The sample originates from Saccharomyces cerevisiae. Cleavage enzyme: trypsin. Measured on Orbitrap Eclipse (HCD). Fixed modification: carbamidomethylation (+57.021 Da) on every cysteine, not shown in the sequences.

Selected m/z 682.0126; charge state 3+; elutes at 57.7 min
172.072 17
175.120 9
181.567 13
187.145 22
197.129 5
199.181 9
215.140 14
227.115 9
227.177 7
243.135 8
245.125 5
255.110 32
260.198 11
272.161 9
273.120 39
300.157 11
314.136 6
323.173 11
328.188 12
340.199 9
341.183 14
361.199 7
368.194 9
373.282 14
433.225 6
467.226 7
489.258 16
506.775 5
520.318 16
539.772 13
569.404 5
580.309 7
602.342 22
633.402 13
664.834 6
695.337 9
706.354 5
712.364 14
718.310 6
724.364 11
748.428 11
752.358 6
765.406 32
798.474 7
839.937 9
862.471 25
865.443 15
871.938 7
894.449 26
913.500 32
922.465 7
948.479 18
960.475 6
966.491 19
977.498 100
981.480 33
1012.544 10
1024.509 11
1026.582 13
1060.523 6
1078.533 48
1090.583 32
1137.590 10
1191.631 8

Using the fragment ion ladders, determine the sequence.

Charge 3+ and m/z 682.0126 put the neutral mass of the precursor at 2043.016 Da.

For the y series, read from the C-terminus and start from water plus a proton (19.018):
y1 175.120: +156.102 = R
y2 361.199: +186.079 = W
y3 489.258: +128.059 = Q
y4 602.342: +113.084 = L/I
y5 765.406: +163.064 = Y
y6 894.449: +129.043 = E
y7 981.480: +87.031 = S
y8 1078.533: +97.053 = P
Remainder from the last y ion to MH+: 965.49 = a gap (residues unknown)

Take a proton (1.007) as the start and read the b series from the N-terminus:
b2 243.135: +242.128 = a mass that would fit E + L/I, or K + N
b4 467.226: +224.091 = a mass that would fit H + S
b5 580.309: +113.083 = L/I
b6 695.337: +115.028 = D
b(n) 865.443: +170.106 = a mass that would fit A + V, or G + L/I
b(n) 966.491: +101.048 = T

Putting the steps together: [242.128 Da][224.091 Da]LD[170.106 Da]TPSEYLQWR. This is not a full sequence. I and L are not distinguished.

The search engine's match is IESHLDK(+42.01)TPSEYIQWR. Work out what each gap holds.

- IE: calculated 242.127, observed 242.128
- SH: calculated 224.091, observed 224.091
- K(+42.01): calculated 170.106, observed 170.106
Peptide mass: 2043.006 Da (calculated).

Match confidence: 99%
Annotation:
175.120 y1
215.140 a2
243.135 b2
314.136 int PSE
361.199 y2
433.225 b7²⁺
467.226 b4
489.258 y3
539.772 y8²⁺
580.309 b5
602.342 y4
695.337 b6
765.406 y5
865.443 b7
894.449 y6
948.479 b8-H2O
966.491 b8
981.480 y7
1060.523 y8-H2O
1078.533 y8